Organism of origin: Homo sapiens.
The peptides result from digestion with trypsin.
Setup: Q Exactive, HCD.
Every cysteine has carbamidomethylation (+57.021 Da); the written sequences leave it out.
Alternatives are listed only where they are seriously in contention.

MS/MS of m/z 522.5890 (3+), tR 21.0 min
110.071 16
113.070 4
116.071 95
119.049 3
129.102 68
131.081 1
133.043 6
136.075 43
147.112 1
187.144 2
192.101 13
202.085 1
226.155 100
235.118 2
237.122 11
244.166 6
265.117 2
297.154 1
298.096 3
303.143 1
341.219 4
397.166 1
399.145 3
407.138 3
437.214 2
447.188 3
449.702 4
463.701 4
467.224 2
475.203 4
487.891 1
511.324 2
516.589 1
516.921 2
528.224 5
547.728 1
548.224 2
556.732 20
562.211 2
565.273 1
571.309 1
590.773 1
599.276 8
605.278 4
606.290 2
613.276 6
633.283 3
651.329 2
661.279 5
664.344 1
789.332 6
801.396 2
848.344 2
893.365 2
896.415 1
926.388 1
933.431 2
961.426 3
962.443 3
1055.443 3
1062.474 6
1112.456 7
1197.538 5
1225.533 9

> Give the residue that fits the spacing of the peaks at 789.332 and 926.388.
Difference 137.056, in line with histidine (H) (residue mass 137.059).

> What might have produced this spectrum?
YTCHVQHEGLPKP
Match confidence: confident
Other contenders: n/a

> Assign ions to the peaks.
226.155 y2-18, 116.071 y1, 136.075 Imm-Y, 556.732 b9^2+, 110.071 Imm-H, 237.122 a2, 1225.533 b10, 1112.456 b9, 133.043 Imm-C(cam), 613.276 b10^2+, 789.332 b6, 244.166 y2, 528.224 b8^2+, 661.279 b5, 463.701 b7^2+, 341.219 y3, 298.096 CH internal, 633.283 a5, 1055.443 b8, 399.145 TCH internal, 407.138 b3-18, 548.224 b9-17^2+, 437.214 HEGL internal, 265.117 b2, 516.921 p-17^3+, 651.329 y11^2+, 562.211 b4, 511.324 y5, 926.388 b7, 397.166 CHV internal, 571.309 y10^2+, 516.589 p-18^3+, 547.728 b9-18^2+